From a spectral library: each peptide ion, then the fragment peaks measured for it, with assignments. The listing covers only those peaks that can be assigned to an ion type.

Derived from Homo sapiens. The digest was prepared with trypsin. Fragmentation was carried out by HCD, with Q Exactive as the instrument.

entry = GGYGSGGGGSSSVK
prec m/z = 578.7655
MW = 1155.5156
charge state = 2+
115.050 ... 3 "b2";
117.066 ... 3 "int GS-CO";
129.102 ... 10 "y1-H2O";
130.086 ... 5 "y1-NH3";
136.076 ... 100 "immonium Y";
145.061 ... 5 "int GS";
147.113 ... 9 "y1";
193.097 ... 9 "int GY-CO";
221.091 ... 5 "int GY";
250.119 ... 11 "a3";
260.102 ... 2 "b3-H2O";
278.113 ... 8 "b3";
307.139 ... 3 "a4";
333.214 ... 3 "y3";
335.135 ... 4 "b4";
402.696 ... 1 "y10-H2O^2+";
404.158 ... 3 "b5-H2O";
461.176 ... 2 "b6-H2O";
564.299 ... 2 "y6";
569.757 ... 2 "precursor-H2O^2+";
621.322 ... 5 "y7";
678.341 ... 9 "y8";
735.365 ... 17 "y9";
822.397 ... 12 "y10";
861.409 ... 4 "y11-H2O";
879.416 ... 24 "y11"
$$$$
Probability: 99%

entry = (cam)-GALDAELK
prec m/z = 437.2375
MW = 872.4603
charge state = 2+
102.055 ... 5 "immonium E";
129.102 ... 19 "y1-H2O";
130.086 ... 10 "y1-NH3";
147.113 ... 17 "y1";
157.134 ... 9 "int AL-CO";
158.092 ... 100 "a2";
159.077 ... 3 "int DA-CO";
185.128 ... 3 "int AL";
186.087 ... 36 "b2";
187.071 ... 6 "int DA";
201.086 ... 5 "int AE";
201.123 ... 3 "int LD-CO";
229.119 ... 6 "int LD";
242.187 ... 2 "y2-H2O";
260.197 ... 22 "y2";
300.155 ... 7 "int ALD";
314.171 ... 2 "int AEL";
316.114 ... 13 "int DAE";
344.698 ... 1 "y6^2+";
371.230 ... 4 "y3-H2O";
389.240 ... 2 "y3";
429.198 ... 12 "int LDAE";
460.277 ... 16 "y4";
575.304 ... 27 "y5";
688.388 ... 32 "y6";
759.432 ... 5 "y7"
$$$$
Probability: 85%

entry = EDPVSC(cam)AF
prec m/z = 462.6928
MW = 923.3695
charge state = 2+
102.055 ... 3 "a1";
120.081 ... 100 "immonium F";
133.043 ... 9 "immonium C(cam)";
166.086 ... 78 "y1";
169.134 ... 23 "int PV-CO";
187.109 ... 3 "int VS";
197.129 ... 12 "int PV";
204.081 ... 2 "int C(cam)A-CO";
213.087 ... 3 "int DP";
217.082 ... 4 "a2";
220.075 ... 2 "int SC(cam)-CO";
227.067 ... 5 "b2-H2O";
232.076 ... 3 "int C(cam)A";
237.124 ... 11 "y2";
245.077 ... 7 "b2";
248.070 ... 10 "int SC(cam)";
266.150 ... 9 "int PVS-H2O";
284.160 ... 11 "int PVS";
312.156 ... 2 "int DPV";
319.108 ... 6 "int SC(cam)A";
324.119 ... 11 "b3-H2O";
342.129 ... 6 "b3";
413.207 ... 3 "a4";
423.188 ... 11 "b4-H2O";
441.198 ... 7 "b4";
444.191 ... 3 "int PVSC(cam)";
510.220 ... 4 "b5-H2O";
515.230 ... 3 "int PVSC(cam)A";
528.229 ... 3 "b5";
670.250 ... 2 "b6-H2O";
688.260 ... 3 "b6";
759.300 ... 3 "b7"
$$$$
Probability: 99%